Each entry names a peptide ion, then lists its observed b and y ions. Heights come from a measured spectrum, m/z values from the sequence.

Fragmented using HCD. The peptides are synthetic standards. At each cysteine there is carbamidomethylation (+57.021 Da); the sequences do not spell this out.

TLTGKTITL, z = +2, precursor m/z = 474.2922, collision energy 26
	132.102  13 [y1]
	215.139  43 [b2]
	233.150  15 [y2]
	316.187  5 [b3]
	358.221  2 [b7^2]
	367.226  2 [y7^2]
	408.745  1 [b8^2]
	423.768  2 [y8^2]
	447.281  1 [y4]
	501.303  18 [b5]
	575.376  2 [y5]
	602.351  16 [b6]
	632.398  14 [y6]
	715.435  13 [b7]
	733.445  100 [y7]
	816.483  7 [b8]
	846.529  2 [y8]

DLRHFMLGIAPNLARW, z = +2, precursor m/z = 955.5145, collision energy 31
	385.219  10 [b3]
	853.470  10 [b15^2]
	898.001  100 [y15^2]
	997.558  5 [y9]
	1154.614  5 [b10]

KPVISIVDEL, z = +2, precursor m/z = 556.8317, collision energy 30
	132.102  68 [y1]
	226.155  7 [b2]
	261.145  16 [y2]
	325.223  18 [b3]
	369.250  4 [b7^2]
	376.171  11 [y3]
	426.763  9 [b8^2]
	438.307  39 [b4]
	475.240  6 [y4]
	491.284  4 [b9^2]
	525.340  19 [b5]
	638.424  87 [b6]
	737.492  80 [b7]
	852.519  100 [b8]
	981.562  75 [b9]

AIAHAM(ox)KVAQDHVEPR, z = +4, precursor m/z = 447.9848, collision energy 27
	175.119  1 [y1]
	185.128  10 [b2]
	272.172  20 [y2]
	319.174  5 [y5^2]
	376.688  2 [y6^2]
	393.224  1 [b4]
	401.214  5 [y3]
	419.734  2 [b8^2]
	430.552  2 [b12^3]
	440.717  2 [y7^2]
	466.238  4 [y12^3]
	476.236  11 [y8^2]
	500.283  6 [y4]
	506.589  2 [b14^3]
	511.925  18 [y13^3]
	525.770  7 [y9^2]
	535.604  100 [y14^3]
	573.298  16 [y15^3]
	576.795  1 [b11^2]
	589.817  3 [y10^2]
	637.342  3 [y5]
	645.325  3 [b12^2]
	663.335  3 [y11^2]
	698.854  11 [y12^2]
	739.392  1 [b7]
	752.369  2 [y6]
	951.464  2 [y8]

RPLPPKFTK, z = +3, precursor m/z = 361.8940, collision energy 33
	147.113  11 [y1]
	232.653  2 [b4^2]
	248.160  11 [y2]
	254.161  28 [b2]
	359.218  3 [y6^2]
	367.245  100 [b3]
	395.229  18 [y3]
	418.761  1 [b7^2]
	464.298  2 [b4]
	523.324  6 [y4]
	620.377  15 [y5]
	689.446  2 [b6]
	717.429  4 [y6]

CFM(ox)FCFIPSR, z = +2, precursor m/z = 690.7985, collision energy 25
	175.119  2 [y1]
	262.151  3 [y2]
	308.106  15 [b2]
	359.204  100 [y3]
	455.142  23 [b3]
	472.288  13 [y4]
	537.249  6 [y8^2]
	602.210  8 [b4]
	610.783  3 [y9^2]
	619.356  15 [y5]
	762.241  5 [b5]
	779.387  23 [y6]
	909.309  12 [b6]
	926.455  34 [y7]
	1022.393  19 [b7]
	1073.491  26 [y8]
	1220.559  1 [y9]

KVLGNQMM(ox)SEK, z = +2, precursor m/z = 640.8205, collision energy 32
	147.113  21 [y1]
	228.171  25 [b2]
	276.155  8 [y2]
	341.255  15 [b3]
	363.187  19 [y3]
	398.276  2 [b4]
	510.223  12 [y4]
	527.239  10 [y9^2]
	576.773  2 [y10^2]
	769.322  8 [y6]
	771.418  6 [b7]
	883.365  10 [y7]
	918.454  4 [b8]
	940.386  54 [y8]
	1005.486  2 [b9]
	1053.470  100 [y9]
	1134.528  8 [b10]
	1152.539  38 [y10]